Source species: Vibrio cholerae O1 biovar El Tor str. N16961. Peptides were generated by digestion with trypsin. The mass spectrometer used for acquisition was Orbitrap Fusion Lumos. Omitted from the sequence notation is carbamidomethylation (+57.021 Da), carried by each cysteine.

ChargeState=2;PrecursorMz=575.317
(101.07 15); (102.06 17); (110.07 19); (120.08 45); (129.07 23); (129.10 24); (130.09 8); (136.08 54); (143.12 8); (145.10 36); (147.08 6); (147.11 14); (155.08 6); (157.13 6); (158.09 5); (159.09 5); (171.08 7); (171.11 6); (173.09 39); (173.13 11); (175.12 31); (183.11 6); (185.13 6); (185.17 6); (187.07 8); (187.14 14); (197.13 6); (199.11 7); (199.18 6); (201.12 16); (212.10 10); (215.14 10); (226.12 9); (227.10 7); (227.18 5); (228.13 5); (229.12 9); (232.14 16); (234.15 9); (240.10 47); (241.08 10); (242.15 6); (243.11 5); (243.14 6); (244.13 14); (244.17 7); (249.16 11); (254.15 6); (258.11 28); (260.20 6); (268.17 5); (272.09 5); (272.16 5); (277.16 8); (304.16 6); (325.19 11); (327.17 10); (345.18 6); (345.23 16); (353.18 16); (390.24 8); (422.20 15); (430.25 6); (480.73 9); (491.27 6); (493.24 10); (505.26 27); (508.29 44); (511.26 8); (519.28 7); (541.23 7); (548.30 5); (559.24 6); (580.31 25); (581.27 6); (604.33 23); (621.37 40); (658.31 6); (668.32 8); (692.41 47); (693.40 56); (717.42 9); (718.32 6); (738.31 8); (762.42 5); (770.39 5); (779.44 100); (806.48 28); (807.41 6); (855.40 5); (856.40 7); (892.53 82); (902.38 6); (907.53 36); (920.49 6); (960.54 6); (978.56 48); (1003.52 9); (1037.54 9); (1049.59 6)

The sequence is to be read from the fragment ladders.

Converting the precursor at m/z 575.317 (2+) to neutral mass gives 1148.619 Da.

y-ion series, C-terminus onward, starting at 19.018 (water plus a proton):
y1 175.12: +156.10 = R
y2 232.14: +57.02 = G
y3 345.23: +113.09 = L/I
y4 508.29: +163.06 = Y
y5 621.37: +113.08 = L/I
y6 692.41: +71.04 = A
y7 779.44: +87.03 = S
y8 892.53: +113.09 = L/I
Going from the last y ion to the whole peptide (MH+): 257.10 = a gap (could be A + W, or C(+57.02) + P, or E + Q, in either order)

Combined: [257.10]LSALYLGR. These steps give only the mass of each gap. L is written for L/I.

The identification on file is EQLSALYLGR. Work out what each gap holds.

Gap 257.10 -> EQ (257.101)
Whole peptide: calculated 1148.619 Da, measured 1148.619.

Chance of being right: 0.99
Identified fragments: y1 +R = 175.12; y2 +G = 232.14; y3 +L = 345.23; y4 +Y = 508.29; y5 +L = 621.37; y6 +A = 692.41; y7 +S = 779.44; y8 +L = 892.53; b2 +EQ = 258.11; y1-NH3 = 158.09; y4-NH3 = 491.27; y7-NH3 = 762.42; b2-H2O = 240.10; b2-NH3 = 241.08; b3-H2O = 353.18; b5-H2O = 511.26; a1 = 102.06; Q immonium = 101.07; Y immonium = 136.08